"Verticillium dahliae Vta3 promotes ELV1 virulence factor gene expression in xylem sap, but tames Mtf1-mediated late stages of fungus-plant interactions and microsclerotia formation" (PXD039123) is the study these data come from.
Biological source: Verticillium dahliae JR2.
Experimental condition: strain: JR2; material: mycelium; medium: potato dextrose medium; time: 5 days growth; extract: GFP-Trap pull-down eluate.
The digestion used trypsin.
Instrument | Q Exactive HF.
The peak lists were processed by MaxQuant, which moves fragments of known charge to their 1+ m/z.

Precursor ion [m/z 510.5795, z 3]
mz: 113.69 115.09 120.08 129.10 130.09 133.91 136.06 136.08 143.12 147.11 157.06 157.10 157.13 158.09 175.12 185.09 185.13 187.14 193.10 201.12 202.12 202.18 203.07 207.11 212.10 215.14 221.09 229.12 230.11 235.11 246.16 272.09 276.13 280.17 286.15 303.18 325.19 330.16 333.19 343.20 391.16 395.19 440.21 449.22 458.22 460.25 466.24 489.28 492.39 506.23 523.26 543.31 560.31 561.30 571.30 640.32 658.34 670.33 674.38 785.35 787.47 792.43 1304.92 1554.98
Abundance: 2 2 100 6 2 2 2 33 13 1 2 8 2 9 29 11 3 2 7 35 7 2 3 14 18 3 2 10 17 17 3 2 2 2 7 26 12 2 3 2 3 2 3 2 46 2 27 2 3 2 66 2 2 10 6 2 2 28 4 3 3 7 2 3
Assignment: (cam)-ATLDISSDFGYGAR
Confidence: leaning
Observed mass: 1528.717 Da
Assignments: 120.08 imm(F); 523.26 y5; 458.22 b4; 201.12 int(IS); 136.08 imm(Y); 175.12 y1; 670.33 y6; 466.24 y4; 303.18 y3; 212.10 b2-H2O; 230.11 b2; 325.19 b3-H2O; 229.12 int(LD); 158.09 y1-NH3; 193.10 int(GY-CO); 202.12 a2; 286.15 y3-NH3; 571.30 b5; 246.16 y2; 440.21 b4-H2O; 785.35 y7; 215.14 int(TL); 203.07 int(SD); 506.23 y5-NH3; 221.09 int(GY); 330.16 int(TLD); 343.20 b3; 449.22 y4-NH3; 658.34 b6; 187.14 int(TL-CO)